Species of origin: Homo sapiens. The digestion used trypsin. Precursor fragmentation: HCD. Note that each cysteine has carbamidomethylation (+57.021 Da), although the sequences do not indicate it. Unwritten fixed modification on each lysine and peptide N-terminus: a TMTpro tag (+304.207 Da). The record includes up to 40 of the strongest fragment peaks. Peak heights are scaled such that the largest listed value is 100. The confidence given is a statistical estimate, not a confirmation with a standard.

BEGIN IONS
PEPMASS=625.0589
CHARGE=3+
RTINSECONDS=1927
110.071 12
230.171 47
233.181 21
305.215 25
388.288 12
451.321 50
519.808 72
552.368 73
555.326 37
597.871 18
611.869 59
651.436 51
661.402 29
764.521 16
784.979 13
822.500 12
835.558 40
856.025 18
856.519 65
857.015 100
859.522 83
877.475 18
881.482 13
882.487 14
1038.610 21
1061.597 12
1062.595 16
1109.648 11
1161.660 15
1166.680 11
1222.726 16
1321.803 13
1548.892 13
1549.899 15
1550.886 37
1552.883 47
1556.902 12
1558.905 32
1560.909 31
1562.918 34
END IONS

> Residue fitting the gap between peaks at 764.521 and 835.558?
A difference of 71.037 is observed; it matches alanine (A), residue mass 71.037.

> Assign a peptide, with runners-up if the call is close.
{"GKEDALVTK": "almost certain, 99%"}

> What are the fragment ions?
451.321 y1 +K; 552.368 y2 +T; 651.436 y3 +V; 764.521 y4 +L; 835.558 y5 +A; 1038.610 b4; 519.808 b4++; 1109.648 b5 +A; 555.326 b5++; 1222.726 b6 +L; 611.869 b6++; 1321.803 b7 +V; 661.402 b7++; 1062.595 y7-NH3; 305.215 whole tag

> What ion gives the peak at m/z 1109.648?
The ion observed at m/z 1109.648 is b5. It represents the first 5 residues (GKEDA), charge 1+.

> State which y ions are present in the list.
y1, y2, y3, y4 and y5.

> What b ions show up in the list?
b4, b5, b6 and b7.

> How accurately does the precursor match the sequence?
A theoretical m/z of 625.0573 puts the error at +2.5 ppm.